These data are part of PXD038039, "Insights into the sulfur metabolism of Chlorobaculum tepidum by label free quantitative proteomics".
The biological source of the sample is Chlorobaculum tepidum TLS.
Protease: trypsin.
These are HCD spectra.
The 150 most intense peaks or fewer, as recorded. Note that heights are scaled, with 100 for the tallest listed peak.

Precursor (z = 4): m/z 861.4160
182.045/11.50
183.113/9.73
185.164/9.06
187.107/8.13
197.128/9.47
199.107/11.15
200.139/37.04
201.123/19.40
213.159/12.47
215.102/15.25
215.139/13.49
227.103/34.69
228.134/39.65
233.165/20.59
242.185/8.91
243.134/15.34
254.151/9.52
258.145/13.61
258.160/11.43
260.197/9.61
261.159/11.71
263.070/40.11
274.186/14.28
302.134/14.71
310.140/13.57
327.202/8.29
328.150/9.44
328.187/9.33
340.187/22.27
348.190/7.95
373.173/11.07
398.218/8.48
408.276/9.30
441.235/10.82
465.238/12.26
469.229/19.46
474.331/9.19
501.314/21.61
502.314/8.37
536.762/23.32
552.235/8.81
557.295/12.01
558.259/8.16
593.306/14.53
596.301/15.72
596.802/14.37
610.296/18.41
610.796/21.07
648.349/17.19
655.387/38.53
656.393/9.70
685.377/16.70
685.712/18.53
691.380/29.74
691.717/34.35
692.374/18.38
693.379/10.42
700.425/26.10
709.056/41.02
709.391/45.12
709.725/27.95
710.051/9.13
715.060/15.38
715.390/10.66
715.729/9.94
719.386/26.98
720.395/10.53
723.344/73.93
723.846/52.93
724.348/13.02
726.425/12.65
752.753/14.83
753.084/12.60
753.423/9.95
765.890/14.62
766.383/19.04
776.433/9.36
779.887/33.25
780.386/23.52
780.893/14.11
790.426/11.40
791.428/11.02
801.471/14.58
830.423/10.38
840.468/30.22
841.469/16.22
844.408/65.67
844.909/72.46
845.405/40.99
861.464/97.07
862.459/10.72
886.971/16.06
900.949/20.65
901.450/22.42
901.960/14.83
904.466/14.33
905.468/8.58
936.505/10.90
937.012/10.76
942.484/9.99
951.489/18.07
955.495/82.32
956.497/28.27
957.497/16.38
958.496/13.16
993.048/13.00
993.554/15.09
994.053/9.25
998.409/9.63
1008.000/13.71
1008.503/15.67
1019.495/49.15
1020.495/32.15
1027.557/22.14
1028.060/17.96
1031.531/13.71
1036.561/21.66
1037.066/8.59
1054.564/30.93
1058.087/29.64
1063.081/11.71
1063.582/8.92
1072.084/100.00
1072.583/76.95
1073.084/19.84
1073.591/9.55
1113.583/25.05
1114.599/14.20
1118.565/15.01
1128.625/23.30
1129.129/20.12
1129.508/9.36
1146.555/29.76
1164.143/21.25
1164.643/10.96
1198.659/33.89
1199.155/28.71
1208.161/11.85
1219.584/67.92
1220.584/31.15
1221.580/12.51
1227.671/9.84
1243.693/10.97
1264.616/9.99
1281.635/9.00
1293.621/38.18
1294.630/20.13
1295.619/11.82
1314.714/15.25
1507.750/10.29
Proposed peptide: NIVHEVHQDFPEIELVDM(ox)YVDNAAM(ox)QVVR
Chance of being right: 99%
Modifications: oxidation on M18 and oxidation on M25 | Formula: C150H232N40O49S2 | Calculated mass: 3441.6333 Da | Bond coverage: 20 of 28 | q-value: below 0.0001 | Neutral mass: 3441.635 Da
Explained peaks:
ion	m/z
a2	200.14
b2	228.13
y2	274.19
b3	327.20
LVD internal	328.19
PEI internal	340.19
PEIE internal	469.23
y4	501.31
y4 isotope	502.31
b9++	536.76
b5	593.31
b10++	610.30
b10++ isotope	610.80
y5	648.35
y6-CH4SO	655.39
y6-CH4SO isotope	656.39
b6	692.37
b6 isotope	693.38
y6	719.39
y6 isotope	720.40
b12++	723.34
b12++ isotope	723.85
b12++ 2nd isotope	724.35
y7-CH4SO	726.43
b13++	779.89
b13++ isotope	780.39
b13++ 2nd isotope	780.89
y7	790.43
y7 isotope	791.43
y8-CH4SO	840.47
y8-CH4SO isotope	841.47
b14++	844.41
b14++ isotope	844.91
b14++ 2nd isotope	845.41
b15++	900.95
b15++ isotope	901.45
y8	904.47
y8 isotope	905.47
y9-CH4SO	955.50
y9-CH4SO isotope	956.50
y9-CH4SO 2nd isotope	957.50
y9-CH4SO 3rd isotope	958.50
b17++	1008.00
b17++ isotope	1008.50
y9	1019.50
y9 isotope	1020.50
y10-CH4SO	1054.56
y10	1118.57
b10	1219.58
b10 isotope	1220.58
b10 2nd isotope	1221.58
y11	1281.64